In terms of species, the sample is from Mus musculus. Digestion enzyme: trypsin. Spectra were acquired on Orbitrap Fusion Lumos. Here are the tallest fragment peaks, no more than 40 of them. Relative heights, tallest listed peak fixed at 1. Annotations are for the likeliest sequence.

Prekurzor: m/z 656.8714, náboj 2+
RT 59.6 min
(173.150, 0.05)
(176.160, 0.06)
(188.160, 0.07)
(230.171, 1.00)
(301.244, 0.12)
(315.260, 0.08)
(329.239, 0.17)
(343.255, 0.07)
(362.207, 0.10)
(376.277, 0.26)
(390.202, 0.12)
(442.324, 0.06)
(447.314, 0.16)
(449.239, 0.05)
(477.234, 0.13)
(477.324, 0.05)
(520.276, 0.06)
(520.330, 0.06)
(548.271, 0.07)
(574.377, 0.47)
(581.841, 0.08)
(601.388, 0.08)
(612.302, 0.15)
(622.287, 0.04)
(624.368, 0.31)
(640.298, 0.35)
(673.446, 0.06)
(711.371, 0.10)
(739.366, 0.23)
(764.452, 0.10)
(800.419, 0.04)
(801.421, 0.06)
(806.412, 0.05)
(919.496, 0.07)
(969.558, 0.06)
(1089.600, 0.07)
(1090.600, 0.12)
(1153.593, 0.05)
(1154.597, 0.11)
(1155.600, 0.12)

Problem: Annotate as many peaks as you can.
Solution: 230.17 tag ion, 362.21 a1+, 376.28 y1+, 390.20 b1+, 449.24 a2+, 477.23 b2+, 477.32 y2+, 574.38 y3+, 612.30 a3+, 622.29 b3-H2O+, 640.30 b3+, 673.45 y4+, 711.37 a4+, 739.37 b4+

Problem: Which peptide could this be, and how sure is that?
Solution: [+229.1629]-C[+57.0215]SYVPTK[+229.1629]
Confidence in the match: secure, 99%